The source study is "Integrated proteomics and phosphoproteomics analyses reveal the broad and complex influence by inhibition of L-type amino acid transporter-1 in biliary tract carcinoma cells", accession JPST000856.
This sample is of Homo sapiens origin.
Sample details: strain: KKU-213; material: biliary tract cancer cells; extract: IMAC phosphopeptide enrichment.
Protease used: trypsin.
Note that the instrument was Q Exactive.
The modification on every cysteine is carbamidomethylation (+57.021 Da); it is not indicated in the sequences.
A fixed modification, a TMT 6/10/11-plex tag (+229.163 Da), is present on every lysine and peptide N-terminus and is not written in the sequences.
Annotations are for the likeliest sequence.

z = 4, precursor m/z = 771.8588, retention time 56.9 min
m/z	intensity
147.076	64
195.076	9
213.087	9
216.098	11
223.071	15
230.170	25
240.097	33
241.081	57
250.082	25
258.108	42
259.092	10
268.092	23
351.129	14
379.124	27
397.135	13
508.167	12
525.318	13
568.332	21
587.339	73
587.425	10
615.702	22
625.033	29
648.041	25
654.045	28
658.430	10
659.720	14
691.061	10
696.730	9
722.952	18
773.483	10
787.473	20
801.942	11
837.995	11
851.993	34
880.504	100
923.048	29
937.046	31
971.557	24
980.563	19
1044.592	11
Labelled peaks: 147.076 = y1; 587.425 = b1; 658.430 = b5²⁺; 722.952 = b6²⁺; 787.473 = b7²⁺; 525.318 = b7³⁺; 851.993 = b8²⁺; 568.332 = b8³⁺; 880.504 = b9²⁺; 587.339 = b9³⁺; 937.046 = b10²⁺; 625.033 = b10³⁺; 980.563 = b11²⁺; 654.045 = b11³⁺; 1044.592 = b12²⁺; 696.730 = b12³⁺; 258.108 = y2-H2O; 259.092 = y2-NH3; 971.557 = b11-H2O²⁺; 216.098 = internal SQ; 230.170 = whole tag
Best candidate: KLEKEEEEGISQES(ph)S(ph)EEEQ
Reliability: probable, 90%
Theoretical neutral mass: 3083.4081 Da | Precursor mass error: -0.7 ppm | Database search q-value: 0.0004 | Source protein: High mobility group protein HMG-I/HMG-Y (HMGA1, P17096) | Measured neutral mass: 3083.406 Da